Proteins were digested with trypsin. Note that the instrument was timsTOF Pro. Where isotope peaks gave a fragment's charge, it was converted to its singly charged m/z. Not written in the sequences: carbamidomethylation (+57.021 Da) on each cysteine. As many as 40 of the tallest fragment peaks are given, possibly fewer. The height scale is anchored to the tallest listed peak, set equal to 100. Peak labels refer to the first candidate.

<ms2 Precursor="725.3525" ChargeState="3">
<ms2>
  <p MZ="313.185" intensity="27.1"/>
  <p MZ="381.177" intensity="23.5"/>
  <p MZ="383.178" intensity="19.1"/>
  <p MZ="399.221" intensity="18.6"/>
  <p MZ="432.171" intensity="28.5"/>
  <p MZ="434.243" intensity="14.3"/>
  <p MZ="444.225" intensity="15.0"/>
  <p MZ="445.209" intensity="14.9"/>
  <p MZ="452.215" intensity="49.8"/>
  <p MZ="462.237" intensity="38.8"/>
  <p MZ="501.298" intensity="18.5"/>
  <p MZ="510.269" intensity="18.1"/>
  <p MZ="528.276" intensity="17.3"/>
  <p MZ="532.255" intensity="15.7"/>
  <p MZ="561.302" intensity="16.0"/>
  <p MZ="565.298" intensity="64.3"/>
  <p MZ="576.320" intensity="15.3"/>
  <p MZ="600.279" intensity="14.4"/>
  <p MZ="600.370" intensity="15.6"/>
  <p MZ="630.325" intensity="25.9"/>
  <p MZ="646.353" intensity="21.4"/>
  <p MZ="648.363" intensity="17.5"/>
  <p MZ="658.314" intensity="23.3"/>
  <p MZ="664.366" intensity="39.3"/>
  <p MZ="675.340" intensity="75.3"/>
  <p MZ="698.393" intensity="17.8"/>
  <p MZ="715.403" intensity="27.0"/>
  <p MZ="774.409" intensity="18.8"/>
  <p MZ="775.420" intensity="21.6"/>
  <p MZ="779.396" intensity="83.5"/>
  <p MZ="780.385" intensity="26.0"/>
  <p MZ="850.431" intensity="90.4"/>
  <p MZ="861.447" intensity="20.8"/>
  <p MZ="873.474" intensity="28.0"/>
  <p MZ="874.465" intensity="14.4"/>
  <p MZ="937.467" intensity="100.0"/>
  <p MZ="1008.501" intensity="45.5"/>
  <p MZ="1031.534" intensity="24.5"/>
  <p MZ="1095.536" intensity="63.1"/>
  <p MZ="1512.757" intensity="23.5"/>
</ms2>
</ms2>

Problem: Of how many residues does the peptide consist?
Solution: Its length is 21 residues.

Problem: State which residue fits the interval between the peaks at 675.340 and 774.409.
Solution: The residue mass of valine (V) is 99.068, which matches the gap of 99.069.

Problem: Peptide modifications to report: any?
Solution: Yes. Modification(s): oxidation on M19.

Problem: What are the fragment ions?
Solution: 381.18 y3, 452.22 y4, 565.30 y5, 664.37 y6, 779.40 y7, 850.43 y8, 937.47 y9, 1008.50 y10, 1095.54 y11, 313.19 b3, 528.28 b5, 675.34 b6, 774.41 b7, 861.45 b8, 501.30 y5-CH4SO, 600.37 y6-CH4SO, 646.35 y6-H2O, 1031.53 y11-CH4SO, 510.27 b5-H2O, 658.31 b6-NH3, 399.22 int(ADVL), 462.24 int(VSQF)

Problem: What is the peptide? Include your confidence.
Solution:
- NVVSQFVSSMSASADVLAM(+15.99)SK, very high

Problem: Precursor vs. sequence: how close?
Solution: The theoretical m/z is 725.3538, which gives an error of -1.8 ppm.

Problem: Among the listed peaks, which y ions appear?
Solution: y3, y4, y5, y6, y7, y8, y9, y10 and y11.